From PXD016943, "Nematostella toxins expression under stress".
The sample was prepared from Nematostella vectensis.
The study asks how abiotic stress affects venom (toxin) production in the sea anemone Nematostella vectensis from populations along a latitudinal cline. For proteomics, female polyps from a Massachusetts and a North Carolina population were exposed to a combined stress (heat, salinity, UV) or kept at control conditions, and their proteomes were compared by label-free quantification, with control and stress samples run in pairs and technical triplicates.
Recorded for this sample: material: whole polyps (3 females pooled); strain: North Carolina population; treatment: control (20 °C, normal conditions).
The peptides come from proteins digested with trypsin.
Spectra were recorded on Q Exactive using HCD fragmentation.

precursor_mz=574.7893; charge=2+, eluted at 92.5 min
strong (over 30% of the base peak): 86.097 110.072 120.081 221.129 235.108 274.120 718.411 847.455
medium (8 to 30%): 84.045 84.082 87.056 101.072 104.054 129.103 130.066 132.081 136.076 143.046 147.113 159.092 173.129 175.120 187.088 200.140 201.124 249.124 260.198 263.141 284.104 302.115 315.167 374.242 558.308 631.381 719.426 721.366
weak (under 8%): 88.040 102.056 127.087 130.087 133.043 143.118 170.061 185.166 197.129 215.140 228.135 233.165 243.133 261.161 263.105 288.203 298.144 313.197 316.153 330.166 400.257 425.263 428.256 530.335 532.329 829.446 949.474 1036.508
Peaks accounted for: [(84.045, "E-H2O immonium"), (86.097, "L/I immonium"), (88.040, "a1"), (102.056, "E immonium"), (159.092, "W immonium"), (175.120, "y1"), (274.120, "a2"), (284.104, "b2-H2O"), (288.203, "y2"), (302.115, "b2"), (530.335, "y4"), (631.381, "y5"), (718.411, "y6"), (829.446, "y7-H2O"), (847.455, "y7")]
Top candidate: DWESTELIR
Assignment confidence: secure, 99%
Mods: none; Elemental formula: C50H77N13O18; Calculated mass: 1147.5510 Da; Precursor mass error: +11.4 ppm; Matched intensity: 37%; Organism: Nematostella vectensis; Observed mass: 1147.564 Da; Cleavage: one end was not made by the enzyme